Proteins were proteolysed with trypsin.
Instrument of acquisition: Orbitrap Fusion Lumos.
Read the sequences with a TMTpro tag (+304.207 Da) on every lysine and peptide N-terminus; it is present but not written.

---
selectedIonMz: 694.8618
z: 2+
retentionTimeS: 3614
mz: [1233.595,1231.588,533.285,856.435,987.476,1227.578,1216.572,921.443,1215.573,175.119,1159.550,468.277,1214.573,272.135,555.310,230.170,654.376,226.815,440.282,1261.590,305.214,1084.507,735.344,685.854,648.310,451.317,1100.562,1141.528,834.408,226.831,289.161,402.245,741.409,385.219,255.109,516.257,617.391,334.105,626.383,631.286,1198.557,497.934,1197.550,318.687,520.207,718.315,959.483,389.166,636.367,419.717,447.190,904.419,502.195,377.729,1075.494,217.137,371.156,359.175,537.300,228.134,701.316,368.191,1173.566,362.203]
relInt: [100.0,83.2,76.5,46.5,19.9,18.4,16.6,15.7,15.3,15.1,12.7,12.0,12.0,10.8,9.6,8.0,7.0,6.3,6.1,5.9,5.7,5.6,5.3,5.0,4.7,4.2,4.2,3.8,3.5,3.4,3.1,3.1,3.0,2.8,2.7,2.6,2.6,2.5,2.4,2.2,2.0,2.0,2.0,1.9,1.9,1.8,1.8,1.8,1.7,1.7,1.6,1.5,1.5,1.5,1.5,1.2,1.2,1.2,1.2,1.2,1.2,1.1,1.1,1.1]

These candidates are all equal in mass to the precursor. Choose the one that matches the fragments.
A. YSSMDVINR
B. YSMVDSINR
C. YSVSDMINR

C
Per candidate, the matched b and y ions number 9 for A, 9 for B and 15 for C.

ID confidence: near certain
Assignments: 533.285 y4; 856.435 b5; 987.476 b6; 921.443 y8; 175.119 y1; 468.277 b1; 272.135 y2-NH3; 555.310 b2; 654.376 b3; 440.282 a1; 305.214 cleaved tag; 735.344 y6; 685.854 parent-H2O 2+; 648.310 y5; 1100.562 b7; 834.408 y7; 289.161 y2; 402.245 y3; 741.409 b4; 385.219 y3-NH3; 516.257 y4-NH3; 334.105 internal SDM; 626.383 a3; 631.286 y5-NH3; 718.315 y6-NH3; 959.483 a6; 389.166 internal SVSD; 636.367 b3-H2O; 447.190 internal SDMI; 904.419 y8-NH3; 359.175 internal MIN; 537.300 b2-H2O; 228.134 internal IN